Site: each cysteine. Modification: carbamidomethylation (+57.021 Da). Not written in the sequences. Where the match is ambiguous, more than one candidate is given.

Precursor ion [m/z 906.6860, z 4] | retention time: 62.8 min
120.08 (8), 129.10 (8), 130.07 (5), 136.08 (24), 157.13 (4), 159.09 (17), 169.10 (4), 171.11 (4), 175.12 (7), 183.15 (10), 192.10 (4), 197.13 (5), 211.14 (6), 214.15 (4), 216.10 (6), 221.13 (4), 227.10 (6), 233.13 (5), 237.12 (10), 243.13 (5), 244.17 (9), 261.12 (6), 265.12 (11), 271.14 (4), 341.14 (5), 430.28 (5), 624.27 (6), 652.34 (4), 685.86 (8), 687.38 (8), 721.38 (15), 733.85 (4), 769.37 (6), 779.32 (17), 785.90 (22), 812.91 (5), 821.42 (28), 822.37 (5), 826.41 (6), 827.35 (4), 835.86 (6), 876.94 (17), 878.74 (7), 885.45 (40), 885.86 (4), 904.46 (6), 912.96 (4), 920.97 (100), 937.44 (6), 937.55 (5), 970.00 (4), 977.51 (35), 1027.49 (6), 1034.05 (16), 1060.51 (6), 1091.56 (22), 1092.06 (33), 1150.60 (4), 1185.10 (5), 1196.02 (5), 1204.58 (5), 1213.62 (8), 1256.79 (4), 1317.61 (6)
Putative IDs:
1) YTFNNKDDSNGWDLLAQAEAALNNRDQELAAR, very likely
PTMs: none | Formula: C154H235N47O55 | Intensity explained: 69% | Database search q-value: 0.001 | Protein match: Beta-barrel assembly-enhancing protease (bepA, Q8XAD2) | Residues: 402-433 | Species: Escherichia coli | Order not fixed by the main ion series: Y1-T2, F3-W12, A21-D26, Q27-E28, L29-A31
Fragment matches: 920.97 y17(2+) | 885.45 y16(2+) | 977.51 y18(2+) | 1092.06 y20(2+) M+1 | 821.42 y15(2+) | 136.08 immonium Y | 1091.56 y20(2+) | 785.90 y14(2+) | 159.09 immonium W | 876.94 y16-NH3(2+) | 779.32 b13(2+) | 1034.05 y19(2+) | 721.38 y13(2+) | 265.12 b2 | 237.12 a2 | 120.08 immonium F | 685.86 y12(2+) | 687.38 y6 | 175.12 y1 | 835.86 b14(2+) | 812.91 y15-NH3(2+) | 243.13 internal EL | 430.28 y4 | 827.35 b14-NH3(2+) | 271.14 internal AQA

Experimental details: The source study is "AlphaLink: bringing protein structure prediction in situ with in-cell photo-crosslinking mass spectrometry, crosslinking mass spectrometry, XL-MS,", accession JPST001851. The sample under study is from Escherichia coli. Recorded for this sample: run type: fraction series; strain: K12; material: cells; treatment: photo-leucine labelling and in-cell UV crosslinking; dose: 0.75 mM photo-leucine; time: 22 h growth; medium: M9 minimal medium with 0.2% glucose; extract: membrane fraction, crosslinked peptides enriched by SCX and SEC; fraction: SCX18_SEC6. Protease for the digest: trypsin. Instrument for these spectra: Orbitrap Fusion Lumos.